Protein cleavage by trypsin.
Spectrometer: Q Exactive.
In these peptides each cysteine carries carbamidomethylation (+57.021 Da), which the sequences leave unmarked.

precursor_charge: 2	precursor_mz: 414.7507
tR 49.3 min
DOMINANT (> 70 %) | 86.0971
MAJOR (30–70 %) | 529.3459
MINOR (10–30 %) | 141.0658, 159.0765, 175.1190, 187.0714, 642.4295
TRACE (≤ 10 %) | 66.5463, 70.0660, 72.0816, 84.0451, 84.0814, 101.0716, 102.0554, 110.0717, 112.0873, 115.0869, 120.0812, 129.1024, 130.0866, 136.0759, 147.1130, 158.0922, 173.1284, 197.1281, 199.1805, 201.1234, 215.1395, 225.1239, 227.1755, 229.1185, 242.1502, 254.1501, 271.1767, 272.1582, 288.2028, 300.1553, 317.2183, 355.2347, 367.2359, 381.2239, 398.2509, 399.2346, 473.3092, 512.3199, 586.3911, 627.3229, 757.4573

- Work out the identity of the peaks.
  - 175.1190: y1 +R
- 288.2028: y2 +L
- 529.3459: y4 +LQ
- 642.4295: y5 +L
- 757.4573: y6 +D
- 187.0714: b2 +AD
- 300.1553: b3 +L
- 158.0922: y1-NH3
- 271.1767: y2-NH3
- 398.2509: y3-H2O
- 399.2346: y3-NH3
- 512.3199: y4-NH3
- 159.0765: a2
- 272.1582: a3
- 199.1805: LL-CO internal
- 201.1234: DL-CO internal
- 227.1755: LL internal
- 229.1185: DL internal
- 242.1502: LQ internal
- 355.2347: LLQ internal
- 84.0451: imm(Q-NH3)
- 86.0971: imm(L/I)
- 101.0716: imm(Q)
- 112.0873: imm(R-NH3)

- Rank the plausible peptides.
  ADLLQLR (confidence 0.99)

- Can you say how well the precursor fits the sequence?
  Calculated m/z 414.7505 implies an error of +0.4 ppm.

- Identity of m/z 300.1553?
  mz=300.1553; ion=b3; description=the first 3 residues (ADL), charge 1+